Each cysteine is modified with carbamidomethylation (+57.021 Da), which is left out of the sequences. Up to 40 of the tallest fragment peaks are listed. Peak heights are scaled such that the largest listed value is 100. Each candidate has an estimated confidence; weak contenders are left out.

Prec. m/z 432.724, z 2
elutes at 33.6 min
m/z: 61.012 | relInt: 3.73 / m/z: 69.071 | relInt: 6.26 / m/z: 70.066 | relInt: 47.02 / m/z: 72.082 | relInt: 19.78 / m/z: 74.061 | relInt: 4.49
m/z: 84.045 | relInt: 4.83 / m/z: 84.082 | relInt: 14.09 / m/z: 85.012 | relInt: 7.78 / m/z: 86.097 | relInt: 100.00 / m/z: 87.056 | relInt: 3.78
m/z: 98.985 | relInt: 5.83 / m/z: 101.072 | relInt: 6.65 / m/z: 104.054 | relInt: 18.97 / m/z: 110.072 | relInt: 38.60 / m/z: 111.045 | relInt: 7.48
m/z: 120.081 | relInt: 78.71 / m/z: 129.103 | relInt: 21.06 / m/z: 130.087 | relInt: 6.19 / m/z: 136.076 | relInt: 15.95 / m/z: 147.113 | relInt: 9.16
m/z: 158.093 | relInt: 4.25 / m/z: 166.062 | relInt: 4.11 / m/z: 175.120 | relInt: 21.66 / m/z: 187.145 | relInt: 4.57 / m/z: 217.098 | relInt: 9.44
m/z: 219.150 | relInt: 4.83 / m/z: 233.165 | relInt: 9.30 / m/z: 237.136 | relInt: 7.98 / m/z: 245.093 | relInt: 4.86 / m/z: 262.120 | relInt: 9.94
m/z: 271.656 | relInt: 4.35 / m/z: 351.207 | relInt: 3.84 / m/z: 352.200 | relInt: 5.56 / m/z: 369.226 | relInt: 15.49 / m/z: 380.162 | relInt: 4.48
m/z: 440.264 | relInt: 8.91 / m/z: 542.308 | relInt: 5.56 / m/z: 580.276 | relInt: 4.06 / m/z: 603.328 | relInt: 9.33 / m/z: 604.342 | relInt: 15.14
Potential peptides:
1) FNYAPPR, 99%
Modified residues: none
Formula: C41H57N11O10
Theoretical neutral mass: 863.4290 Da
Backbone bonds with an ion: 4 of 6
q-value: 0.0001
Protein match: Lipoprotein (kuste4157, Q1Q4H4)
Position in protein: 22-28
Taxon: Kuenenia stuttgartiensis
Neutral mass: 863.433 Da
Identified fragments: y1 at 175.120, y3 at 369.226, y4 at 440.264, y5 at 603.328, b2 at 262.120, y1-17 at 158.093, y3-17 at 352.200, b2-17 at 245.093, immonium P at 70.066, immonium N at 87.056, immonium F at 120.081, immonium Y at 136.076

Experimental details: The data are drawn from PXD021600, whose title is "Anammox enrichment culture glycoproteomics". Species listed for the study: Candidatus Kuenenia stuttgartensis and Candidatus Brocadia sapporoensis. The sample: material: enrichment culture biomass. The digest was prepared with trypsin. Setup: Q Exactive, HCD.